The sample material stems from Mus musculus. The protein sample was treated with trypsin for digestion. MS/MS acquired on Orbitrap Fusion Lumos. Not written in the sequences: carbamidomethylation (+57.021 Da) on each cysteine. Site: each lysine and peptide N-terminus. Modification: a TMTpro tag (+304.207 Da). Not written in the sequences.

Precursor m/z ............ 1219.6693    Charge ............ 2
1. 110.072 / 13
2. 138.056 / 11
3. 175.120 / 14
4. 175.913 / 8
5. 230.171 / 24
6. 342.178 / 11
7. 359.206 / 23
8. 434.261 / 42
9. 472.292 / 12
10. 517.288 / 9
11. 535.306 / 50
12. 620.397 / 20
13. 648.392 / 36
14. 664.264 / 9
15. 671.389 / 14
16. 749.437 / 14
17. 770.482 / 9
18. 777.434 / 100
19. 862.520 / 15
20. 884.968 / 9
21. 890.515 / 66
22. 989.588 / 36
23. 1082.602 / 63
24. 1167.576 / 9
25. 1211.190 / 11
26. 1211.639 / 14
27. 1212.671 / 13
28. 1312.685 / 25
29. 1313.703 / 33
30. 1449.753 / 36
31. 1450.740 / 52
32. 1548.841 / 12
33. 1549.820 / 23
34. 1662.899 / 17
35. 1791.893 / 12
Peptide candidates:
#1 ETIELVHTEPTNVAQLPSR (confidence 99%)
Formula: C100[13C]7H177N27[15N]2O35; Share of listed intensity explained: 72%; Bonds covered: 13 of 18; Neutral mass: 2437.324 Da; Residues whose order the peaks leave open: P10-V13, A14-Q15, P17-S18
Fragment ions:
110.072: imm. H
175.120: y1+
342.178: y3-NH3+
359.206: y3+
434.261: b1+
472.292: y4+
517.288: b2-H2O+
535.306: b2+
620.397: a3+
648.392: b3+
671.389: y6+
749.437: a4+
777.434: b4+
862.520: a5+
890.515: b5+
989.588: b6+
1082.602: y10+
1211.639: y11+
1312.685: y12+
1449.753: y13+
1548.841: y14+